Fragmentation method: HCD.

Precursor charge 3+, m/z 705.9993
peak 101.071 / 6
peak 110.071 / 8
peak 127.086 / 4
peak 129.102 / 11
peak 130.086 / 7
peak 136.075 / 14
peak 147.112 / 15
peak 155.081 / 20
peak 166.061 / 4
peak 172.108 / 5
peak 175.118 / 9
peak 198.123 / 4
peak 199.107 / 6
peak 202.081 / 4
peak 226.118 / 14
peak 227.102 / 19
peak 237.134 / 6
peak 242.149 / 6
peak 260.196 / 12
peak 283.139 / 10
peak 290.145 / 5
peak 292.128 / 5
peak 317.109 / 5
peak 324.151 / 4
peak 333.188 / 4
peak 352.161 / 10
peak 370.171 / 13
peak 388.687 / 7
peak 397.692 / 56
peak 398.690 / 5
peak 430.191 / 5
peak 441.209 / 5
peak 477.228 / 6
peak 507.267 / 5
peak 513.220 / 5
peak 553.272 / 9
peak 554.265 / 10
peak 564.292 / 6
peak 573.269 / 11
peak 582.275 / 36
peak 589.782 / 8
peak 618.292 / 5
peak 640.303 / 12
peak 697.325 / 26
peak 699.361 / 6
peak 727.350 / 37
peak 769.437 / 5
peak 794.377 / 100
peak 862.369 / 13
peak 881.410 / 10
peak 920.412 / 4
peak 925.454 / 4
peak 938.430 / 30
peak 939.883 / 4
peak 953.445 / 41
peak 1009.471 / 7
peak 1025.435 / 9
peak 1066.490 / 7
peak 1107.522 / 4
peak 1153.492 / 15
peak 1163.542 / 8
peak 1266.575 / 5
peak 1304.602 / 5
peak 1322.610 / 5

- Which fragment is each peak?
  imm Q	101.071
imm H	110.071
int PG-CO	127.086
imm Y	136.075
int PG	155.081
y1	175.118
int PE-CO	199.107
int GSG	202.081
int PGA	226.118
int PE	227.102
b2	242.149
int PGAG	283.139
int GYA	292.128
y3	333.188
int PGAGS	370.171
y8-H2O 2+	388.687
y8 2+	397.692
y9 2+	441.209
b8 2+	477.228
b4	507.267
y5	553.272
b10 2+	554.265
b5	564.292
y13-H2O 2+	573.269
y13 2+	582.275
b11 2+	589.782
b12 2+	618.292
y6	640.303
y7	697.325
a6	699.361
b6	727.350
y8	794.377
y9	881.410
a8	925.454
y10	938.430
b8	953.445
y11	1009.471
y12	1066.490
b10	1107.522
y13	1163.542
b13-H2O	1304.602
b13	1322.610

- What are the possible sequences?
  LQQHGYPEPGAGSPGSGYASR (99%)

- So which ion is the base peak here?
  m/z 794.377 is due to y8, that is, the last 8 residues (PGSGYASR), charge 1+.